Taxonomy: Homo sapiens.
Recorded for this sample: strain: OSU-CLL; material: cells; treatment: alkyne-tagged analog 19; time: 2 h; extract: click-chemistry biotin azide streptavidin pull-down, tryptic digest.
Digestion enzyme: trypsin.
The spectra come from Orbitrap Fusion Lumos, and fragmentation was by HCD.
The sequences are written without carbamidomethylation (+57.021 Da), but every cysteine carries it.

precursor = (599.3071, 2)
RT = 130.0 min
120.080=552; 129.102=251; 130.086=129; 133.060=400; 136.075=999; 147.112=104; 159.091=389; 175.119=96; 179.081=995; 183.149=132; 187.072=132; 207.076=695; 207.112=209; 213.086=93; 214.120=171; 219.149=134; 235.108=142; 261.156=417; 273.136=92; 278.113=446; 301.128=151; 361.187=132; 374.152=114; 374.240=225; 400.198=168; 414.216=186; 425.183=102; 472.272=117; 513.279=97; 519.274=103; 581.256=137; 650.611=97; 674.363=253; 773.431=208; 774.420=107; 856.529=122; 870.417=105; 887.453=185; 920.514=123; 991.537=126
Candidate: (carb)-YAFVNWINK
Conf.: 0.90
PTMs: carbamylation on the N-terminus
Intensity explained: 73%
Backbone bonds with an ion: 7 of 8
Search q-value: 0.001
Observed mass: 1196.600 Da
Order not fixed by the main ion series: N5-W6
Peak annotations: 120.080 imm(F); 129.102 y1-H2O; 130.086 y1-NH3; 136.075 imm(Y); 147.112 y1; 159.091 imm(W); 179.081 a1; 207.076 b1; 214.120 int(VN); 261.156 y2; 273.136 int(NW-CO); 278.113 b2; 301.128 int(NW); 361.187 int(FVN); 374.240 y3; 400.198 int(VNW); 414.216 int(NWI); 425.183 b3; 513.279 int(VNWI); 674.363 y5; 773.431 y6; 991.537 y8